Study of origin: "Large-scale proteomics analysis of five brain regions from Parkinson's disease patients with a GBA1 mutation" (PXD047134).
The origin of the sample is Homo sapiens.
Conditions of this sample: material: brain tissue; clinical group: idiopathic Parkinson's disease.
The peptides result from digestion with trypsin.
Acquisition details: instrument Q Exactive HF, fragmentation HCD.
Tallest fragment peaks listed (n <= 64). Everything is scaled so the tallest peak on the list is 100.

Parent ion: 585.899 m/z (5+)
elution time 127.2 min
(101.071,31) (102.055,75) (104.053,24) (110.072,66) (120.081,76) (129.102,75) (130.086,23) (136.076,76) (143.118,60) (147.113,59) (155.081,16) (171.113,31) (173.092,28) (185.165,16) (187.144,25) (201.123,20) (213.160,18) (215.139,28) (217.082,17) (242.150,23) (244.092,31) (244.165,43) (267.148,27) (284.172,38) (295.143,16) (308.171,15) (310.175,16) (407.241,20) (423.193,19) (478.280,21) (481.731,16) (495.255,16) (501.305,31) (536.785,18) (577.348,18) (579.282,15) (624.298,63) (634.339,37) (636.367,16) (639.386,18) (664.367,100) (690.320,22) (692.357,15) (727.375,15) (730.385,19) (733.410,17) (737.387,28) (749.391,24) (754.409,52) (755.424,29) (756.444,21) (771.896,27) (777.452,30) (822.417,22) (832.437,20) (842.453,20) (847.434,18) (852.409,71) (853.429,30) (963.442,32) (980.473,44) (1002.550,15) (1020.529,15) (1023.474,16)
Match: AVVHAVDGTAEN[Deamidated]GIHPLSSSEVDELIHK
Chance of being right: 0.80
Measured neutral mass: 2924.459 Da
Peak annotations: y1 (147.113) | y2 (284.172) | y5 (639.386) | y6 (754.409) | y13 2+ (727.375) | b2 (171.113) | b4 (407.241) | b5 (478.280) | b6 (577.348) | b8 (749.391) | y1-H2O (129.102) | y1-NH3 (130.086) | y2-NH3 (267.148) | y6-NH3 (737.387) | b9-H2O (832.437) | a2 (143.118) | internal VHA (308.171) | E immonium (102.055) | H immonium (110.072)